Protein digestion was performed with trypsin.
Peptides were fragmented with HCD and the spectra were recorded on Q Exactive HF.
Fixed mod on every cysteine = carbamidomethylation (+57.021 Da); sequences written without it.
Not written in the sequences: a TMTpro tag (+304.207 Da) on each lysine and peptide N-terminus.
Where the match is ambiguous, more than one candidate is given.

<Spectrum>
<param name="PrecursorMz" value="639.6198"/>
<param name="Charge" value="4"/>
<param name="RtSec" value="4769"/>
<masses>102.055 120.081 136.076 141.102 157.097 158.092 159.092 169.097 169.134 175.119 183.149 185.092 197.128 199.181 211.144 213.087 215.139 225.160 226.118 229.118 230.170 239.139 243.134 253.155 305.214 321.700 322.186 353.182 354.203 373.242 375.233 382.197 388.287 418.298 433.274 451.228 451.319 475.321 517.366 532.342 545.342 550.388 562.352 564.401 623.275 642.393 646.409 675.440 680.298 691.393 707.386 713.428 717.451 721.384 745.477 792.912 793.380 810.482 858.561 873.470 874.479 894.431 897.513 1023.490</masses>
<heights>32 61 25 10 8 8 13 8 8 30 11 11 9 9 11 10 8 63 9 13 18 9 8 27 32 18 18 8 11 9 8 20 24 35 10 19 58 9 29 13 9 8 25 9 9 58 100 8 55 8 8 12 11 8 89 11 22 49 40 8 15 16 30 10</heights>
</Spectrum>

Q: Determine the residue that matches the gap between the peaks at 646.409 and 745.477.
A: The spacing comes out at 99.068. That corresponds to valine (V), residue mass 99.068.

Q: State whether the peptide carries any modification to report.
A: Nope.

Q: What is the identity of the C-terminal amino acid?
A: R, arginine.

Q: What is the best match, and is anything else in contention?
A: LVEVLLEKETIGGDEFR (confidence 99%)

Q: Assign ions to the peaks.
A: Imm-E (102.055), Imm-F (120.081), y1-NH3 (158.092), y1 (175.119), int(TI-H2O) (197.128), int(TI) (215.139), y3^2 (226.118), int(VE) (229.118), int(LE) (243.134), whole tag (305.214), y2 (322.186), b1 (418.298), y3 (451.228), b2 (517.366), int(EK) (562.352), y5 (623.275), b3 (646.409), int(LEK) (675.440), y6 (680.298), int(EKE) (691.393), b4 (745.477), y11^2 (792.912), y7 (793.380), b5 (858.561), y8 (894.431)

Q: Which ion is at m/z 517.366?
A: Assignment for m/z 517.366: b2, i.e. the first 2 residues (LV), charge 1+.

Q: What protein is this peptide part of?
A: ATP-dependent zinc metalloprotease FTSH 2, chloroplastic (FTSH2, O80860), residues 647 to 663 (not unique: other genes encoding it, 3).